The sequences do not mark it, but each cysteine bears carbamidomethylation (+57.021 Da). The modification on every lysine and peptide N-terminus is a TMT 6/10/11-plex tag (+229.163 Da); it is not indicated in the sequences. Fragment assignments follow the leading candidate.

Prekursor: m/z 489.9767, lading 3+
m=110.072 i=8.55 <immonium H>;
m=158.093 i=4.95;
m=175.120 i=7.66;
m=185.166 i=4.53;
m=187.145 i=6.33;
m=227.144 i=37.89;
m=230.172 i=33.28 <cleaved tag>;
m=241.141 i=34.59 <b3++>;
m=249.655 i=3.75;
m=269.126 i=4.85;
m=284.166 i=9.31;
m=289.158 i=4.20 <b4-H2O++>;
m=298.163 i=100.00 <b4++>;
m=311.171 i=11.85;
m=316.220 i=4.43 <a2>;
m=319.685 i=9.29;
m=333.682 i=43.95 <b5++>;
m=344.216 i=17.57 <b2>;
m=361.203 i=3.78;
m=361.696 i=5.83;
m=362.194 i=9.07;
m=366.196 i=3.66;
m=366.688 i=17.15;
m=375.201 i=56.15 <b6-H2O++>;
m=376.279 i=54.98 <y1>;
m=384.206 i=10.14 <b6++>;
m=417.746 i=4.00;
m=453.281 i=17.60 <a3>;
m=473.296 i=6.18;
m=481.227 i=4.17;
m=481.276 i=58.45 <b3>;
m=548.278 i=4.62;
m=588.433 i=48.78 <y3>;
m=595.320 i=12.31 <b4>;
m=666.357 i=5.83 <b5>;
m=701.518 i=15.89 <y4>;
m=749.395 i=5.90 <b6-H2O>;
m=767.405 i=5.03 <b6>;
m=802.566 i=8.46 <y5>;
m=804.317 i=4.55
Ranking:
#1 GGHNATIVLK: 99%
Modifications: only the fixed ones
Elemental formula: C60[13C]8H116N16[15N]2O17
Mass error: +7.3 ppm
Matched intensity: 77%
Cleavages seen: 7 of 9
Source protein: 3-oxoacyl-[acyl-carrier-protein] synthase 2 (Dhaf_3814, B8FRS0)
Residues: 401-410
Cleavage: one end was not made by the enzyme
Order taken from the database: G1-G2, V8-L9

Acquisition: The analysed material came from Desulfitobacterium hafniense DCB-2. Protein digestion was performed with trypsin. The instrument in this experiment was Orbitrap Fusion Lumos; ions were fragmented by HCD.